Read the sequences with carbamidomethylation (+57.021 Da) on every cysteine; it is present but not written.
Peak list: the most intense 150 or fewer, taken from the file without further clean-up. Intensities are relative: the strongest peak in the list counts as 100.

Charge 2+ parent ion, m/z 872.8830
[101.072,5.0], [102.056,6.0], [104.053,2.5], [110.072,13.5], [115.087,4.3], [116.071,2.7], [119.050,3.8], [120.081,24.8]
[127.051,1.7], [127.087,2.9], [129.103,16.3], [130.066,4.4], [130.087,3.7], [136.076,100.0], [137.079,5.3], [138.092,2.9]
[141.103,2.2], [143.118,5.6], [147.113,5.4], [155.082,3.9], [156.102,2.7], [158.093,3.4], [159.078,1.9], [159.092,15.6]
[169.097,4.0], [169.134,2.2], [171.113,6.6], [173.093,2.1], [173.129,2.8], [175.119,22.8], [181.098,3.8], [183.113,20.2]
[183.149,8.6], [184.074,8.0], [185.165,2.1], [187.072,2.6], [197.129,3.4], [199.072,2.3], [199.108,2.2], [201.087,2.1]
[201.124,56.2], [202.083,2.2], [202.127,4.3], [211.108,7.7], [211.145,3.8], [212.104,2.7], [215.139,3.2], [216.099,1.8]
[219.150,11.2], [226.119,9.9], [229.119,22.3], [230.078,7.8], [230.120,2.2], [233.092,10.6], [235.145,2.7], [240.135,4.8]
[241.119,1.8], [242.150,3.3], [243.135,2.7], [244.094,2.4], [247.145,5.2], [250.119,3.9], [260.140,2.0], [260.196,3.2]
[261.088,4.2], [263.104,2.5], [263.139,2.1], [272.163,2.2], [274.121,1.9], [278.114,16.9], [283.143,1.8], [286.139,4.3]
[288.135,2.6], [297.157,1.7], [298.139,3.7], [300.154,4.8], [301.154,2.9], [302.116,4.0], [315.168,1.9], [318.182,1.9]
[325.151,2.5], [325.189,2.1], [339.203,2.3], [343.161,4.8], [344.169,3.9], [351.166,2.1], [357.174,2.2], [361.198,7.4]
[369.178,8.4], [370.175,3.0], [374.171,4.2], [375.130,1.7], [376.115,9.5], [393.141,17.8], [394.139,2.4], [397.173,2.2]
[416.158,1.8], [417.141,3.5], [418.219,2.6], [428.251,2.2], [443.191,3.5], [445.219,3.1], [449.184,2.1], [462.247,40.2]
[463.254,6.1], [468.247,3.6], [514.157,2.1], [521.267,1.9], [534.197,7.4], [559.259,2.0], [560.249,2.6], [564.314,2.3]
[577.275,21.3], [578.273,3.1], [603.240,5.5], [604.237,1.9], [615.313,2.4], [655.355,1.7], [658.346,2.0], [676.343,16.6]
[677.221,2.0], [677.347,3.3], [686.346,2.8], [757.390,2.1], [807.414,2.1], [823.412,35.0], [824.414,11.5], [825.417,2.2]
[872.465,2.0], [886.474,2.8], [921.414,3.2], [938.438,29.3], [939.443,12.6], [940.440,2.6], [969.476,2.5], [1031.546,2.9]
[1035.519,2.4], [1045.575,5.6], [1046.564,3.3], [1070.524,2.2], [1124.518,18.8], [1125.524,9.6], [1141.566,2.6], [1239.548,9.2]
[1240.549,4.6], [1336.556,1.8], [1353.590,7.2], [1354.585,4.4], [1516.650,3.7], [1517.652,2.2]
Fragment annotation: 175.119 -> y1 +R | 361.198 -> y2 +W | 462.247 -> y3 +T | 577.275 -> y4 +D | 676.343 -> y5 +V | 823.412 -> y6 +F | 938.438 -> y7 +D | 1124.518 -> y8 +W | 1239.548 -> y9 +D | 1353.590 -> y10 +N | 1516.650 -> y11 +Y | 229.119 -> b2 +EV | 158.093 -> y1-NH3 | 344.169 -> y2-NH3 | 445.219 -> y3-NH3 | 559.259 -> y4-H2O | 560.249 -> y4-NH3 | 921.414 -> y7-NH3 | 1336.556 -> y10-NH3 | 211.108 -> b2-H2O | 374.171 -> b3-H2O | 603.240 -> b5-H2O | 102.056 -> a1 | 201.124 -> a2 | 202.083 -> internal ND-CO | 219.150 -> internal FV-CO | 230.078 -> internal ND | 235.145 -> internal VY-CO | 247.145 -> internal FV | 250.119 -> internal YN-CO | 260.140 -> internal TW-CO | 263.104 -> internal DF | 263.139 -> internal VY | 274.121 -> internal DW-CO | 278.114 -> internal YN | 288.135 -> internal TW | 302.116 -> internal DW | 393.141 -> internal YND | 416.158 -> internal NDW | 417.141 -> internal DWD | 449.184 -> internal WDF | 120.081 -> Imm-F | 136.076 -> Imm-Y | 159.092 -> Imm-W | 137.079 -> Imm-Y iso1 | 202.127 -> a2 iso1 | 230.120 -> b2 iso1 | 463.254 -> y3 iso1 | 578.273 -> y4 iso1 | 677.347 -> y5 iso1 | 824.414 -> y6 iso1 | 825.417 -> y6 iso2 | 939.443 -> y7 iso1 | 940.440 -> y7 iso2 | 1125.524 -> y8 iso1 | 1240.549 -> y9 iso1 | 1354.585 -> y10 iso1 | 1517.652 -> y11 iso1
What it could be:
* EVYNDWDFVDTWR | 0.99
Modifications: none; Elemental formula: C81H105N19O25; Calculated mass: 1743.7529 Da; Precursor mass error: -0.8 ppm; Intensity explained: 65%; Cleavages seen: 11 of 12; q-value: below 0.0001; Taxon: Neurospora crassa

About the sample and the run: Organism: Neurospora crassa. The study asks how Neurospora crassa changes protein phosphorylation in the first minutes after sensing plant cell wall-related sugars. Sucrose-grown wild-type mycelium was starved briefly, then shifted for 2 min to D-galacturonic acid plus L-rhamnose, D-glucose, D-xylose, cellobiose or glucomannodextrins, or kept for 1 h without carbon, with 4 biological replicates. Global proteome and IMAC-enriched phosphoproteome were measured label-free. The sample: strain: FGSC 2489; genotype: wild type; medium: Vogel's salts, pre-grown on 2% sucrose; treatment: D-galacturonic acid + L-rhamnose; dose: 1 mM each; time: 2 minute. Digestion was done with trypsin. MS/MS acquired on Q Exactive.